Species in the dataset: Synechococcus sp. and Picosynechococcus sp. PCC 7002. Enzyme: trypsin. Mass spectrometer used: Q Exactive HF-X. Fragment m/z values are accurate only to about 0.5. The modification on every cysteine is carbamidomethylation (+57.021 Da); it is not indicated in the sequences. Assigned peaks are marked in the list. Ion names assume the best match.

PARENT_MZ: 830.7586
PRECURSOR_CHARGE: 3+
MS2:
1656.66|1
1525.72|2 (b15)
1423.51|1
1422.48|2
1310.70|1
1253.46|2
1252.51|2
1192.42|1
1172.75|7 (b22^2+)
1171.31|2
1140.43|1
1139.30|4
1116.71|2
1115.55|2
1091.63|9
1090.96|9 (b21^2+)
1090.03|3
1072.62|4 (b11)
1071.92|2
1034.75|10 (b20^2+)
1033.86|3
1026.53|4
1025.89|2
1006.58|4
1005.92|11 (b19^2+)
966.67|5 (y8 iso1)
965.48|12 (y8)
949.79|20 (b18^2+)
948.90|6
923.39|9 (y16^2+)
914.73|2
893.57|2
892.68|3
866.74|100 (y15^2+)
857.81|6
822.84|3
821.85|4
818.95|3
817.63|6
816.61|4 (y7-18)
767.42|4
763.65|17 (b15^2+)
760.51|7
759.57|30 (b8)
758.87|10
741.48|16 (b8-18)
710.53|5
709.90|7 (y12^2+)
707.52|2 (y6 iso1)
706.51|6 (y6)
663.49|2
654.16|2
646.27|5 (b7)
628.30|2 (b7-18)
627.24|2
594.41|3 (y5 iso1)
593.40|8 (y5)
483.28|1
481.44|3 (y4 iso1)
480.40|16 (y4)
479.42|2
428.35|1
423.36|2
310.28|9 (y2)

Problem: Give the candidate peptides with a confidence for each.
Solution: LEAGGSMLPDTPENLMQIIGIYK, probability 99%

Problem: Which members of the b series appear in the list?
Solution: b7, b8, b11, b15, b18, b19, b20, b21 and b22.

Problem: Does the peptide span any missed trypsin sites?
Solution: No missed cleavages.